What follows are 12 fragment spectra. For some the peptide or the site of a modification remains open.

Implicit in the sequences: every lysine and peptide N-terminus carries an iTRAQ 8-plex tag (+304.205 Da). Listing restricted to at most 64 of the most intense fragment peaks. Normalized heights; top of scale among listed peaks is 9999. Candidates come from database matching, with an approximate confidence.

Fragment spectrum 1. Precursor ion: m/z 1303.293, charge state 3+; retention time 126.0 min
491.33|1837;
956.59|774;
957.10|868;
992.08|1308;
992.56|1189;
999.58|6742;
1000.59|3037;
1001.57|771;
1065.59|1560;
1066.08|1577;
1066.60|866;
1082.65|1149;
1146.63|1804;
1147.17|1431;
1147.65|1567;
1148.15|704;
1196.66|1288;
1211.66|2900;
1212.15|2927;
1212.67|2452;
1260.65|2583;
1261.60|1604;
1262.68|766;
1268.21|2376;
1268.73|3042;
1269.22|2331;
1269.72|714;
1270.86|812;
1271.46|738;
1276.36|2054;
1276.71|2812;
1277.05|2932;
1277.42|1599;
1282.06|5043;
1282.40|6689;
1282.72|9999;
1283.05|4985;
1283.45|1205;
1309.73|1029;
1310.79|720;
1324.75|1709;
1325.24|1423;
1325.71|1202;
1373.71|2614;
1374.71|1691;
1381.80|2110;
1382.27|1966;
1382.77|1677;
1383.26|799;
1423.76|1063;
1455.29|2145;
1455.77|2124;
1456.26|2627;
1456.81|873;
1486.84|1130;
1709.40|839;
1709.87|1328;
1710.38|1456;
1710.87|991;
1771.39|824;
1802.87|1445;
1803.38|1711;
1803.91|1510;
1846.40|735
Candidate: ADNNFNKEQQNAFYEILNM[Oxidation]PNLNEEQR 90%
Modifications: oxidation on M19
Chemical formula: C154[13C]14H259N47[15N]2O56S
Backbone bonds with an ion: 11 of 26
Species: Staphylococcus aureus
Assigned peaks: y8 (999.58); y8 13C (1000.59); b15(2+) (1211.66); y11 (1373.71); y10 (1260.65); b16(2+) (1268.21); b19(2+) (1455.29); b18(2+) (1381.80); b2 (491.33); y9 (1146.63); b25(2+) (1803.38); b17(2+) (1324.75); y11 13C (1374.71); y10 13C (1261.60); b13(2+) (1065.59); b14(2+) (1147.17); b12(2+) (992.08); y12 (1486.84); y25(2+) (1709.40); b11(2+) (956.59)

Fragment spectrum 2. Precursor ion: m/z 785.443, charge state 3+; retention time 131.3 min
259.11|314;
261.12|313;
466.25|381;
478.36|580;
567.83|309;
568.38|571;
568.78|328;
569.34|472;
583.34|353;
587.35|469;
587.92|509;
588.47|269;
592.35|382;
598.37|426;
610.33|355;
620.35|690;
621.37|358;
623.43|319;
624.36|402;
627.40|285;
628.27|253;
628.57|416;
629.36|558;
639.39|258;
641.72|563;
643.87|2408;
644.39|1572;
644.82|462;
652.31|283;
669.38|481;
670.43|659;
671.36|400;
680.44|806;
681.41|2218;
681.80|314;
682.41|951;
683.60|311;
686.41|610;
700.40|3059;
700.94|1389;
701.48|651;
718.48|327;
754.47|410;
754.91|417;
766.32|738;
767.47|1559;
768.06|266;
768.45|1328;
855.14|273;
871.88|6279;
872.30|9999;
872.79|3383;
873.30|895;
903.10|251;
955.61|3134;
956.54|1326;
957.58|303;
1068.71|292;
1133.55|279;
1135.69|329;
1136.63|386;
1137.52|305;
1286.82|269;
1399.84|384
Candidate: ERPEDLELLPGDLLVVSR 90%
Modifications: only the fixed ones
Chemical formula: C97[13C]7H176N27[15N]O33
Backbone bonds with an ion: 5 of 17
Species: Mus musculus
Assigned peaks: y9 (955.61); b9(2+) (700.40); b8(2+) (643.87); y9 13C (956.54); b3-NH3 (670.43); y6 (686.41); y9(2+) (478.36); b7(2+) (587.35); b9 (1399.84); b5(2+) (466.25); y10 (1068.71); b8 (1286.82)

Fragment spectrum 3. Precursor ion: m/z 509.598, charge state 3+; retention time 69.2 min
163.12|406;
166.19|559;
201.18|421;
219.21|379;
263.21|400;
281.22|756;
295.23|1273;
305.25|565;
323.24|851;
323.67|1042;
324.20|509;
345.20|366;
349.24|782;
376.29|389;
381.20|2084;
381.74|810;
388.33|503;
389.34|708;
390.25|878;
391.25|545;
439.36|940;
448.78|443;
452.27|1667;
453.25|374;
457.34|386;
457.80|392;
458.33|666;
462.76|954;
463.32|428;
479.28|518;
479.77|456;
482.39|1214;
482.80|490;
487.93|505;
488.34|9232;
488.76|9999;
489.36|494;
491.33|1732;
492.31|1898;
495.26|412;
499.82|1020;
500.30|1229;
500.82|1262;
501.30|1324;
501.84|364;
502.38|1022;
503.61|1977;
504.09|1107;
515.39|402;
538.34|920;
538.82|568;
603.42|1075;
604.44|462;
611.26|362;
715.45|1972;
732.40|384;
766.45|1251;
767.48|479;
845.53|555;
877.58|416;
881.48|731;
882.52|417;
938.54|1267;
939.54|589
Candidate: M[Oxidation]HGDYTLTLR 99%
Modifications: oxidation on M1
Chemical formula: C59[13C]7H107N18[15N]O20S
Backbone bonds with an ion: 7 of 9
Species: Mus musculus
Assigned peaks: b4(2+) (381.20); prec-H2O(3+) (503.61); b1 (452.27); b2(2+) (295.23); y8 (938.54); y6 (766.45); y5 (603.42); b3(2+) (323.67); y4 (502.38); b5(2+) (462.76); y9(2+) (538.34); y7 (881.48); y3 (389.34); y8 13C (939.54); y6 13C (767.48); y5 13C (604.44); y7 13C (882.52); b1 13C (453.25)

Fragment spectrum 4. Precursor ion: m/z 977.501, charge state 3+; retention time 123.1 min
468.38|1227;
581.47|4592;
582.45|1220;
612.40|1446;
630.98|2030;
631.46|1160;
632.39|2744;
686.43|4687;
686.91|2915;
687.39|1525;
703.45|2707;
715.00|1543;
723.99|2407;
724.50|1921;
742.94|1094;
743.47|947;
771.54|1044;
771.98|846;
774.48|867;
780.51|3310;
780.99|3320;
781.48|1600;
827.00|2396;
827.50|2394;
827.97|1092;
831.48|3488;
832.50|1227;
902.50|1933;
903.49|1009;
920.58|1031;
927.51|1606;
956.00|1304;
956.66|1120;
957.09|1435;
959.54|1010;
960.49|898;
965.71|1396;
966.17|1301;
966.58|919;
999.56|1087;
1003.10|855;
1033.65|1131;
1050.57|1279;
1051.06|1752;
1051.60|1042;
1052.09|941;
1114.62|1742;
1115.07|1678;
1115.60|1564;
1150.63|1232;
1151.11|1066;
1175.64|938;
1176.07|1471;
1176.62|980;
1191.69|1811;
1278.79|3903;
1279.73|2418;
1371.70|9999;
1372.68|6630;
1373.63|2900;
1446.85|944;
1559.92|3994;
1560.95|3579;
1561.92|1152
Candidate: YIPGANLGTSPALPGDEAAGAADLDNR 99%
Modifications: only the fixed ones
Chemical formula: C119[13C]7H200N35[15N]O44
Backbone bonds with an ion: 13 of 26
Species: Mus musculus
Assigned peaks: y14 (1371.70); y14 13C (1372.68); y14(2+) (686.43); b2 (581.47); b13 (1559.92); b10 (1278.79); b13 13C (1560.95); y8 (831.48); b13(2+) (780.51); y5 (632.39); y6 (703.45); b10 13C (1279.73); y17(2+) (827.00); y9 (902.50); b9 (1191.69); b21(2+) (1114.62); b19(2+) (1050.57); b1 (468.38); y8 13C (832.50); b2 13C (582.45); b7 (1033.65); y15(2+) (742.94); b13-H2O(2+) (771.54); b6 (920.58); y9 13C (903.49); b12 (1446.85); y25(2+) (1175.64); y7 (774.48)

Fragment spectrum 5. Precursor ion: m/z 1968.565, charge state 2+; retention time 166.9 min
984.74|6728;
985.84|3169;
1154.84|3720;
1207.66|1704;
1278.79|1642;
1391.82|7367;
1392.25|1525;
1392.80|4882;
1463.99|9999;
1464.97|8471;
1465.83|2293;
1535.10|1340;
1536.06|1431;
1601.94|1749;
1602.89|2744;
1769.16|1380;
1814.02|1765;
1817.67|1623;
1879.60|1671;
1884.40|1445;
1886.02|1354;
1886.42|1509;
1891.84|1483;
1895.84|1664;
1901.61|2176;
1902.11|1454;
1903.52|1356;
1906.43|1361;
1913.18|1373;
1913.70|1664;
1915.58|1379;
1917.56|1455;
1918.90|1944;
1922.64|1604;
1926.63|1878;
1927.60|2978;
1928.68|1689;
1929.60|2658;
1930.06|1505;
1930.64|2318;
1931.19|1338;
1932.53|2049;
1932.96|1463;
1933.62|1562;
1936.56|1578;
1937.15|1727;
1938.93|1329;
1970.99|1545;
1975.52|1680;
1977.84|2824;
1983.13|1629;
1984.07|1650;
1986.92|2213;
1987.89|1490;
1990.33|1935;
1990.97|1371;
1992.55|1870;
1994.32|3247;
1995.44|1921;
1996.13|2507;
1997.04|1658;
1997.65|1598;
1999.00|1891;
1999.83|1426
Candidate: TEADTEQQALPLPDLAEQFAPPDVAPPLLIK 90%
Modifications: only the fixed ones
Chemical formula: C165[13C]14H287N41[15N]2O55
Backbone bonds with an ion: 9 of 30
Species: Mus musculus
Assigned peaks: y11 (1463.99); y11 13C (1464.97); b10 (1391.82); y6 (984.74); y8 (1154.84); y6 13C (985.84); b14 (1814.02); b12 (1601.94); b8 (1207.66); b9 (1278.79); y12 13C (1536.06); y12 (1535.10)

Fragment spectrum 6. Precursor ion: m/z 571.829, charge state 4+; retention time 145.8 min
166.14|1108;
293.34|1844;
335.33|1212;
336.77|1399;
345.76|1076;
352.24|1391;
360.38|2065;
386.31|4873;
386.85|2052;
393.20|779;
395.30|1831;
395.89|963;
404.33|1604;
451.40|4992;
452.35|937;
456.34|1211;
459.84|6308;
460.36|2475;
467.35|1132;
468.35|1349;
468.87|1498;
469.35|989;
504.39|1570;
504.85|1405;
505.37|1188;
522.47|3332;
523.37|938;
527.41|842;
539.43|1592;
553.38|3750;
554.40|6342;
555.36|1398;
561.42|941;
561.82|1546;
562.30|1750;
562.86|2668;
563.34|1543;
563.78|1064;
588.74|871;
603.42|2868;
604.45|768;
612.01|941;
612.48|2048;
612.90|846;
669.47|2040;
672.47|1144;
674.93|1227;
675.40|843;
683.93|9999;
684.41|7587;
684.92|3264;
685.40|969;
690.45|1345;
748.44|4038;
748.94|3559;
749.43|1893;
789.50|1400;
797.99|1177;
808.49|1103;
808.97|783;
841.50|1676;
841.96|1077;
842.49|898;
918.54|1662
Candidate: AAGVSVEPFWPGLFAK 99%
Modifications: only the fixed ones
Chemical formula: C96[13C]14H166N24[15N]2O26
Backbone bonds with an ion: 10 of 15
Species: Mus musculus
Assigned peaks: y9(2+) (683.93); y1 (451.40); y10(2+) (748.44); y2 (522.47); b4 (603.42); y3 (669.47); y12(2+) (841.50); b7 (918.54); b3 (504.39); y7(2+) (561.82); y6(2+) (468.87); b6 (789.50); b5 (690.45); b10(2+) (674.93); y3(2+) (335.33); y11(2+) (797.99); b5-H2O (672.47); b13(2+) (808.49); y2 13C (523.37); y1 13C (452.35); b4 13C (604.45)

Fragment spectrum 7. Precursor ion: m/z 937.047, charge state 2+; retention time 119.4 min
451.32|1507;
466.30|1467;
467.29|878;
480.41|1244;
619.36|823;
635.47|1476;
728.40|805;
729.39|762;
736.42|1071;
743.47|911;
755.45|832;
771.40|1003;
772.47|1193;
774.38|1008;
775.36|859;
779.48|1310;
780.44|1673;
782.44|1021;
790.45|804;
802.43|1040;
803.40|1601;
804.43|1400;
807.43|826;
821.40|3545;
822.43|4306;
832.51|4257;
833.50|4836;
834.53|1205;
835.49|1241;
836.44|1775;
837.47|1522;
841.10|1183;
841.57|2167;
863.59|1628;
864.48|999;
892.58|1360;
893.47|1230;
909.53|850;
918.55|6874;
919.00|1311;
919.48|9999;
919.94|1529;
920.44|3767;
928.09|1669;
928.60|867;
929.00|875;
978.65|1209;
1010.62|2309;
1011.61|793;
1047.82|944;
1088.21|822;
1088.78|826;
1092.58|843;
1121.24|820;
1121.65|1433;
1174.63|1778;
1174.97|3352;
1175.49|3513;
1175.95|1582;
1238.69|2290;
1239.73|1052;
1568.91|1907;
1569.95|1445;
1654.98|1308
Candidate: SLNYIDLDLAK 90%
Modifications: only the fixed ones
Chemical formula: C71[13C]14H141N19[15N]2O25
Backbone bonds with an ion: 6 of 10
Species: Mus musculus
Assigned peaks: b6 (1010.62); b8 (1238.69); prec-H2O(2+) (928.09); y5 (863.59); y1 (451.32); y3 (635.47); y6 (978.65); b8 13C (1239.73); b4 (782.44); y5 13C (864.48); b3 (619.36); b6 13C (1011.61)

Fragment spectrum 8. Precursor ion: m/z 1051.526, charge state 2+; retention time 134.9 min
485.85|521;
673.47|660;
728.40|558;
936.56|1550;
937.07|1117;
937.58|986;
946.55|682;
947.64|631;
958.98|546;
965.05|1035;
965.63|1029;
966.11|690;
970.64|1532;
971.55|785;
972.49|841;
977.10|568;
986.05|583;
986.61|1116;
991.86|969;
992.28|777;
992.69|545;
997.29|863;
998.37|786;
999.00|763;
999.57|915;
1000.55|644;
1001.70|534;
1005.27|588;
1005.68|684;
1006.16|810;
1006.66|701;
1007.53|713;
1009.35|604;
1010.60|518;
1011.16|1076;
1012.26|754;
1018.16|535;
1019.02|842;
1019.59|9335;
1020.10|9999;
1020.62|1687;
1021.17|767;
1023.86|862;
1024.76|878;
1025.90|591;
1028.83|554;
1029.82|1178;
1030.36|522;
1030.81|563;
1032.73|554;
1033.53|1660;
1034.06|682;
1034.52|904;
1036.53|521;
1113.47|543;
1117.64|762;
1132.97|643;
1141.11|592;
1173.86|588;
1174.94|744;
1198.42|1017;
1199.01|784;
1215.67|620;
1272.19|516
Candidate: MYEQEM[Oxidation]IAIEAAINR 80%; M[Oxidation]YEQEMIAIEAAINR 10%
Same sequence; the site is what is uncertain.
Species: Mus musculus
Assigned peaks (top candidate): y9 (970.64); y9 13C (971.55); y10 (1117.64); y6 (673.47); b3 (728.40)

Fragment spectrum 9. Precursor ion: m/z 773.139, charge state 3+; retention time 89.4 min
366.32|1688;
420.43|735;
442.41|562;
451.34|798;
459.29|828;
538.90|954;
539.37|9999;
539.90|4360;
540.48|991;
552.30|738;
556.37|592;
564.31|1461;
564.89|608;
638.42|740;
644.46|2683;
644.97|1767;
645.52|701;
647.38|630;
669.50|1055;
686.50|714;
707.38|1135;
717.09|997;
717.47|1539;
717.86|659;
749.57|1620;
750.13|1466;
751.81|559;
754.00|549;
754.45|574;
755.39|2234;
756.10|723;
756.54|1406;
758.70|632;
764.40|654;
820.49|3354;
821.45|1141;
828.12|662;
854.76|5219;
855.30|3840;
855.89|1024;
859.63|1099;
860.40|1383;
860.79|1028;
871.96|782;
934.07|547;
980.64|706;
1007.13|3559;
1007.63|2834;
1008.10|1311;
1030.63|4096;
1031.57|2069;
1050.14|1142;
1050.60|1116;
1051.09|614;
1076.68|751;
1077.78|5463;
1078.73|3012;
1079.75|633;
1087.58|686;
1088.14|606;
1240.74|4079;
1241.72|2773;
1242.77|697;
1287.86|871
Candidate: NSSNLPLPLPPKK 99%
Modifications: only the fixed ones
Chemical formula: C85[13C]21H181N26[15N]3O27
Backbone bonds with an ion: 9 of 12
Species: Mus musculus
Assigned peaks: y4(2+) (539.37); y4 (1077.78); b7 (1030.63); b9 (1240.74); b5 (820.49); y4 13C (1078.73); b9 13C (1241.72); y6(2+) (644.46); b7 13C (1031.57); y8(2+) (749.57); b8(2+) (564.31); b5 13C (821.45); b4 (707.38); b10(2+) (669.50); y6 (1287.86); b6(2+) (459.29); y1 (451.34); y3 (980.64); y2(2+) (442.41); b12(2+) (934.07)

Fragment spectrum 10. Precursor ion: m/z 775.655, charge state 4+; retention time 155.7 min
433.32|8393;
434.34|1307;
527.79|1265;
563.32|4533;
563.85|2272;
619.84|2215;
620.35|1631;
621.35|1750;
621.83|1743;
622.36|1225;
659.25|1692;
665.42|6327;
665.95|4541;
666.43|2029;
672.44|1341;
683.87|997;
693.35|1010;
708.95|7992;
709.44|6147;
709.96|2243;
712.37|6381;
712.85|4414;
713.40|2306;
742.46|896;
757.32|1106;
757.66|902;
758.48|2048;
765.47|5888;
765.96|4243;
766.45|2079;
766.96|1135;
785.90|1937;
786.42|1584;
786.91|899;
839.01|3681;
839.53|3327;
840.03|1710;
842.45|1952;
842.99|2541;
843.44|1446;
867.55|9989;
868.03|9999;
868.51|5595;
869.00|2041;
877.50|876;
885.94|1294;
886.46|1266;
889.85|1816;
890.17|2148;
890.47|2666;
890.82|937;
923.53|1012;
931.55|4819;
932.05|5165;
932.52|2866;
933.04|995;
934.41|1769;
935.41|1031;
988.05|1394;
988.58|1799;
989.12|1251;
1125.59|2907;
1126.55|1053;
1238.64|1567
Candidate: QPDFM[Oxidation]DALQGFLSPLNPAHQLGNLR 90%
Modifications: oxidation on M5
Chemical formula: C131[13C]7H215N38[15N]O40S
Backbone bonds with an ion: 9 of 24
Species: Mus musculus
Assigned peaks: y16(2+) (867.55); b1 (433.32); y13(2+) (708.95); y12(2+) (665.42); y14(2+) (765.47); y17(2+) (931.55); y15(2+) (839.01); b7 (1125.59); b12(2+) (842.45); b14(2+) (934.41); y18(3+) (659.25); b8 (1238.64); y18(2+) (988.05); b1 13C (434.34); b13(2+) (885.94); b7 13C (1126.55)

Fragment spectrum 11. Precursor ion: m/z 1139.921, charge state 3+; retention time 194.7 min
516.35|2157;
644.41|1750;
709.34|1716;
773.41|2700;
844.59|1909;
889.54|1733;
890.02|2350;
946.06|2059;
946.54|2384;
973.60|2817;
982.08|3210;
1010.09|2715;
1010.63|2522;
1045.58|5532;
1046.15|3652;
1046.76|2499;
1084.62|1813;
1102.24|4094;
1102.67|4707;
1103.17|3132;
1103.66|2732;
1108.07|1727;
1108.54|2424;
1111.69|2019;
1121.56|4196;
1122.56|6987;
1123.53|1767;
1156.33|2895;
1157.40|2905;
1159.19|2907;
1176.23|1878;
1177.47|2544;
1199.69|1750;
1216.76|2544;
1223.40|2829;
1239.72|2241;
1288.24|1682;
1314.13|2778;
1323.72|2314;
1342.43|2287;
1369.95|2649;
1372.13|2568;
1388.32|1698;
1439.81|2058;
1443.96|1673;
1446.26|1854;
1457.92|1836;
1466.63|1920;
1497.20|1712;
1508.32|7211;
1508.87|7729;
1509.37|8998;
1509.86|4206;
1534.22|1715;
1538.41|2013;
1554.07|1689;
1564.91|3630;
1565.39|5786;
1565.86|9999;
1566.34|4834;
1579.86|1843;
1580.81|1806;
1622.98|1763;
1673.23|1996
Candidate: SQDDEIGDGTTGVVVLAGALLEEAEQLLDR 60%
Assigned peaks: b27(2+) (1508.32); b19(2+) (1045.58); y9 (1102.67); b20(2+) (1102.24); b28(2+) (1564.91); b22(2+) (1223.40); y8 (973.60); b18(2+) (1010.09); y6 (773.41); y4 (516.35); b16(2+) (946.06); y13-NH3 (1439.81); y7 (844.59); b13 (1579.86); y9-H2O (1084.62); b13 13C (1580.81); y5 (644.41); b15(2+) (889.54)

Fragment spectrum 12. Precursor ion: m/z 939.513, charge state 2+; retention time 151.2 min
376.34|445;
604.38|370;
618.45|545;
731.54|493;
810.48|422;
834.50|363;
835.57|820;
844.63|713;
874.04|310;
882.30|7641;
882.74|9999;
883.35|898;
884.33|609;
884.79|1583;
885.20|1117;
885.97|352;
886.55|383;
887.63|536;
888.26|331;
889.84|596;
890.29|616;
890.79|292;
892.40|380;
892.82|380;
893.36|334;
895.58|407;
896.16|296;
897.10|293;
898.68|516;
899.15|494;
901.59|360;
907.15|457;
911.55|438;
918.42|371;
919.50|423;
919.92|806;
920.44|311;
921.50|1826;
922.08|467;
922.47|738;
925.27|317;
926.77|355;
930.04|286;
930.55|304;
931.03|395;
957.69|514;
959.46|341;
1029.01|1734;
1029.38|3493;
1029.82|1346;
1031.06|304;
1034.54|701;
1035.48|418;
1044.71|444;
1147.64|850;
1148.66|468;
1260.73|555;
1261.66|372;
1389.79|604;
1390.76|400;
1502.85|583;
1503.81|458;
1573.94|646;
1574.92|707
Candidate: AIEILISTEWNER 90%
Modifications: only the fixed ones
Chemical formula: C77[13C]7H136N21[15N]O26
Backbone bonds with an ion: 9 of 12
Species: Mus musculus
Assigned peaks: y7 (921.50); y9 (1147.64); b5 (844.63); b11 (1574.92); y8 (1034.54); y11 (1389.79); y12 (1502.85); y10 (1260.73); b3 (618.45); b6 (957.69); b4 (731.54); y9 13C (1148.66); y12 13C (1503.81); b1 (376.34); b7 (1044.71); y8 13C (1035.48); y11 13C (1390.76); y10 13C (1261.66); y4 (604.38); y6 (834.50); prec-H2O(2+) (930.55)

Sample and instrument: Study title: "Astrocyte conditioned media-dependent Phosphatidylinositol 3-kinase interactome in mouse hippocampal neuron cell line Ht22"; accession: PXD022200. Taxonomy: Mus musculus. The study asks which proteins bind neuronal PI3K in response to astrocyte-secreted signals. Peptides were generated by digestion with trypsin. Acquired on Orbitrap Fusion with CID. Fragments were measured at unit resolution, so match them within 0.5 m/z.